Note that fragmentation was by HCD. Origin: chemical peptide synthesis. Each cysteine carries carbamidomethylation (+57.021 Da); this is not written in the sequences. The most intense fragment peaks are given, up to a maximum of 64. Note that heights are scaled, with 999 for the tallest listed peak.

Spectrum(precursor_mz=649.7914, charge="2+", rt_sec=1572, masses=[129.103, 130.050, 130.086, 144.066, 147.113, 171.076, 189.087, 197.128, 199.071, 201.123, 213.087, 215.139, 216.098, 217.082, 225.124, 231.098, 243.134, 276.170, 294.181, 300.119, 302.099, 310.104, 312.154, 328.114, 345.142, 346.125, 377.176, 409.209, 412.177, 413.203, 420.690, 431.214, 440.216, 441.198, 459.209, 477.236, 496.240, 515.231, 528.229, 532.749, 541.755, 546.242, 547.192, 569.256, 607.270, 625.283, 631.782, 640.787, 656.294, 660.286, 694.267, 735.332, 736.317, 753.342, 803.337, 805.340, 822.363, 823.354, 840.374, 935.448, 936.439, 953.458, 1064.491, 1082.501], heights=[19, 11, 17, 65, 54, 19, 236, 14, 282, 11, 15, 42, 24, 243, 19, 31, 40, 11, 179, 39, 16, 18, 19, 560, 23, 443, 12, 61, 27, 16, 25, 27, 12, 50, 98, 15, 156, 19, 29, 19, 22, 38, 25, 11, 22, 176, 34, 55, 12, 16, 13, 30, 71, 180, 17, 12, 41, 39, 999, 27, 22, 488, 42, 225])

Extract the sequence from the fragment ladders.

A precursor at m/z 649.7914 with charge 2+ means a neutral mass of 1297.568 Da.

y ions read from the C-terminal end; the starting point is water plus a proton (19.018):
y1 147.113: +128.095 = K
y2 294.181: +147.068 = F
y3 409.209: +115.028 = D
y4 496.240: +87.031 = S
y5 625.283: +129.043 = E
y6 753.342: +128.059 = Q
y7 840.374: +87.032 = S
y8 953.458: +113.084 = L/I
y9 1082.501: +129.043 = E
Delta (MH+ - last y): 216.07 = a gap that may be D + T, or E + S (this step gives no order)

Here is the b series, read from the N-terminus and starting from a proton (1.007):
b2 217.082: +216.075 = a gap that may be D + T, or E + S (this step gives no order)
b3 346.125: +129.043 = E
b4 459.209: +113.084 = L/I
b5 546.242: +87.033 = S
b7 803.337: +257.095 = a gap that may be C(+57.02) + P, or E + Q (this step gives no order)

Sequence with mass gaps: {216.075}ELSQESDFK. Read L as L or I.

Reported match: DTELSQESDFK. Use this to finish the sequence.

DT weighs 216.075, for the gap of 216.075.
The peptide's calculated mass is 1297.567 Da.

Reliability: 0.99
Annotated peaks:
| m/z | ion |
|---|---|
| 147.113 | y1 |
| 294.181 | y2 |
| 409.209 | y3 |
| 496.240 | y4 |
| 625.283 | y5 |
| 753.342 | y6 |
| 377.176 | y6++ |
| 840.374 | y7 |
| 420.690 | y7++ |
| 953.458 | y8 |
| 477.236 | y8++ |
| 1082.501 | y9 |
| 541.755 | y9++ |
| 217.082 | b2 |
| 346.125 | b3 |
| 459.209 | b4 |
| 546.242 | b5 |
| 803.337 | b7 |
| 129.103 | y1-H2O |
| 130.086 | y1-NH3 |
| 276.170 | y2-H2O |
| 607.270 | y5-H2O |
| 735.332 | y6-H2O |
| 736.317 | y6-NH3 |
| 822.363 | y7-H2O |
| 823.354 | y7-NH3 |
| 412.177 | y7-NH3++ |
| 935.448 | y8-H2O |
| 936.439 | y8-NH3 |
| 1064.491 | y9-H2O |
| 532.749 | y9-H2O++ |
| 199.071 | b2-H2O |
| 328.114 | b3-H2O |
| 441.198 | b4-H2O |
| 528.229 | b5-H2O |
| 656.294 | b6-H2O |
| 189.087 | a2 |
| 431.214 | a4 |
| 640.787 | p-H2O++ |
| 201.123 | int LS |
| 213.087 | int TE-H2O |
| 215.139 | int EL-CO |
| 216.098 | int SQ |
| 225.124 | int EL-H2O |
| 231.098 | int TE |
| 243.134 | int EL |
| 345.142 | int SQE |